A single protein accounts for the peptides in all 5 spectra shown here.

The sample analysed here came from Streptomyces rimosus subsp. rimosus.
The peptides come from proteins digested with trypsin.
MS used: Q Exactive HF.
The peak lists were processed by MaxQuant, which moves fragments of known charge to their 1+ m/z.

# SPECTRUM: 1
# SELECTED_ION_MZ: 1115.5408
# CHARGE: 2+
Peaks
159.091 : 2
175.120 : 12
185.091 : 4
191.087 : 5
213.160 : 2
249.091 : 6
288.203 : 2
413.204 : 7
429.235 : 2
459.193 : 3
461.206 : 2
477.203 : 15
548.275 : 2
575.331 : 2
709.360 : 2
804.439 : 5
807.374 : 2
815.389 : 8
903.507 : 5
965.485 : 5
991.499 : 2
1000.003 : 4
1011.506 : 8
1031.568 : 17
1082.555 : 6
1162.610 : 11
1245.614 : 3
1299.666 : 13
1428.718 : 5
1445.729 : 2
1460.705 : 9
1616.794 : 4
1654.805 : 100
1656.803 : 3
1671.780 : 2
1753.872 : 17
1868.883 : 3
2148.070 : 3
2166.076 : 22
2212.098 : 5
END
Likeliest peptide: M[Oxidation]TIDVPEEHMGAVTQLMGVR
Confidence in the match: 99%
Annotation: 1654.805: y15; 1753.872: y16; 1031.568: y10; 477.203: b4; 1299.666: y12; 175.120: y1; 1162.610: y11; 413.204: b4-CH4SO; 249.091: b2; 804.439: y7; 903.507: y8; 1428.718: y13; 185.091: b2-CH4SO; 459.193: b4-H2O; 1868.883: y17; 991.499: y18++; 429.235: internal-TIDV; 575.331: y5

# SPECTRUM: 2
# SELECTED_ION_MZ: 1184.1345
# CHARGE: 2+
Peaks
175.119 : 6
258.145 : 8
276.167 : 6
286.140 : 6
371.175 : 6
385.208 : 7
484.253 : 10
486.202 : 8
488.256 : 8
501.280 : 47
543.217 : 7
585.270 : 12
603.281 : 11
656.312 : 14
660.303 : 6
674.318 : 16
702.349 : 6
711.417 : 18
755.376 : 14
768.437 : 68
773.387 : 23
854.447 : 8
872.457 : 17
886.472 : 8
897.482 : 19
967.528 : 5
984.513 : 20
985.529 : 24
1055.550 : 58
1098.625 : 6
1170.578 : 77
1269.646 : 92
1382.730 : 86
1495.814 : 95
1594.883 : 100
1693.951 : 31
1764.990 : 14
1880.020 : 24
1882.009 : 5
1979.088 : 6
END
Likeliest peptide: GLSMVDAVVLLVDASEGPLPQTR
Confidence in the match: 99%
Annotation: 1594.883: y15; 1495.814: y14; 1269.646: y12; 1382.730: y13; 1170.578: y11; 768.437: y7; 1055.550: y10; 501.280: y4; 1693.951: y16; 1880.020: y18; 773.387: b8; 984.513: y9; 897.482: y8; 711.417: y6; 872.457: b9; 674.318: b7; 656.312: b7-H2O; 1764.990: y17; 755.376: b8-H2O; 585.270: b6-H2O; 603.281: b6; 484.253: y4-NH3; 258.145: b3; 488.256: b5; 854.447: b9-H2O; 385.208: internal-VDAV; 371.175: b4-H2O; 286.140: internal-VDA; 1098.625: b11; 276.167: y2; 175.119: y1; 1979.088: y19; 967.528: b10-H2O

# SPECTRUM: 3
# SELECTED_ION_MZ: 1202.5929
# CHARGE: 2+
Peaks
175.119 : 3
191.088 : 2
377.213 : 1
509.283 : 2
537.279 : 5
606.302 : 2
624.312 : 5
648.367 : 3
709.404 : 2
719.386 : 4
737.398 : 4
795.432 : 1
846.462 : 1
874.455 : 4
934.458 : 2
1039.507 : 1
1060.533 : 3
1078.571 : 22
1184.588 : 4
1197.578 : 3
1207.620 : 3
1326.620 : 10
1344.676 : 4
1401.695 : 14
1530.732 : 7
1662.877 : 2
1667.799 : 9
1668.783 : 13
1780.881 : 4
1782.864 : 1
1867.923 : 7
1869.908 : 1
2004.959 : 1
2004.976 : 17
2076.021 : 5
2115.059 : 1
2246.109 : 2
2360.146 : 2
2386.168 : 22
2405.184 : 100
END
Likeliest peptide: GTGIAHSIHEGHEPWFGTLTTR
Confidence in the match: 99%
Annotation: 1078.571: y9; 2004.976: y17; 1401.695: y12; 1326.620: b13; 1667.799: y14; 1530.732: y13; 1867.923: y16; 2076.021: y18; 624.312: b7; 537.279: b6; 719.386: b8-H2O; 1780.881: y15; 874.455: b9; 1344.676: y11; 737.398: b8; 175.119: y1; 1197.578: b12; 648.367: y6; 1060.533: b11; 1207.620: y10; 509.283: a6; 606.302: b7-H2O; 2246.109: y20; 934.458: y16++; 709.404: a8; 795.432: y7; 377.213: y3; 846.462: a9

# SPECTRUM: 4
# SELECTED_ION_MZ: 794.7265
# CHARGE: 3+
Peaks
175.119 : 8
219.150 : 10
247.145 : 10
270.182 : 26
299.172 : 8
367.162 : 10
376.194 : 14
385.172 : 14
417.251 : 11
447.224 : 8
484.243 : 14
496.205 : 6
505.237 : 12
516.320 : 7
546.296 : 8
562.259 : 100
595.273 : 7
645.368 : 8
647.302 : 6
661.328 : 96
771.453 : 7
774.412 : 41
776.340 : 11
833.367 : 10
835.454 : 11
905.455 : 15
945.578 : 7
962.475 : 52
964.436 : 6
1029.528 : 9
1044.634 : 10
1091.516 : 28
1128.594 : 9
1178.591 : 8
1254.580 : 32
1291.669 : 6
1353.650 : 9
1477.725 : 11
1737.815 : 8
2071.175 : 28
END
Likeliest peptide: GVLFVEPGTEVYEGMIVGENSR
Confidence in the match: 99%
Annotation: 562.259: y5; 661.328: y6; 962.475: y9; 774.412: y7; 1254.580: y11; 1091.516: y10; 270.182: b3; 905.455: y8; 376.194: y3; 385.172: internal-EPGT; 484.243: internal-PGTEV; 505.237: y4; 1477.725: b14; 417.251: b4; 219.150: internal-FV-CO; 247.145: internal-FV; 1128.594: b11; 1029.528: b10; 1353.650: y12; 645.368: b6; 1737.815: y16; 175.119: y1; 516.320: b5; 647.302: internal-PGTEVY; 1291.669: b12

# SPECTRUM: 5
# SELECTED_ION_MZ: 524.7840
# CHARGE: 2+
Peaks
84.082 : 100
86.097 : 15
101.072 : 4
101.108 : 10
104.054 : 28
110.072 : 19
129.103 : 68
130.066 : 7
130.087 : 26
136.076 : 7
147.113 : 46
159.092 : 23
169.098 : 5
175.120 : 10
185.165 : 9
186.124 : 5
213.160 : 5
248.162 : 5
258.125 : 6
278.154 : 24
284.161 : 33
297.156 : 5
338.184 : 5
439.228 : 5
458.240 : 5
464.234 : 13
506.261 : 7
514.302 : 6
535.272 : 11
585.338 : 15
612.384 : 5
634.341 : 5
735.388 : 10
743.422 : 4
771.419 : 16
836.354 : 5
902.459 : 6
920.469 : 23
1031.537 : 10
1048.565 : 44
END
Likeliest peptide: KGQTVAWMK
Confidence in the match: 99%
Annotation: 84.082: imm K-NH3; 129.103: y1-H2O; 147.113: y1; 1048.565: precursor; 104.054: imm M; 130.087: y1-NH3; 278.154: y2; 159.092: imm W; 920.469: y8; 771.419: b7; 585.338: b6; 464.234: y3; 535.272: y4; 101.108: a1; 735.388: y6; 902.459: b8; 514.302: b5; 258.125: internal-AW; 634.341: y5; 458.240: internal-TVAW; 297.156: b3-NH3; 186.124: b2; 169.098: b2-NH3; 743.422: a7; 101.072: imm Q

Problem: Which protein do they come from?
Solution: Large ribosomal subunit assembly factor BipA (typA, A0ABY3Z130).

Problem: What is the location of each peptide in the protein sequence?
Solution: GLSMVDAVVLLVDASEGPLPQTR (98-120), KGQTVAWMK (249-257), MTIDVPEEHMGAVTQLMGVR (432-451), GTGIAHSIHEGHEPWFGTLTTR (490-511), GVLFVEPGTEVYEGMIVGENSR (536-557).

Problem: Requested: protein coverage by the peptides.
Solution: The covered part amounts to 96 of 634 residues (15%).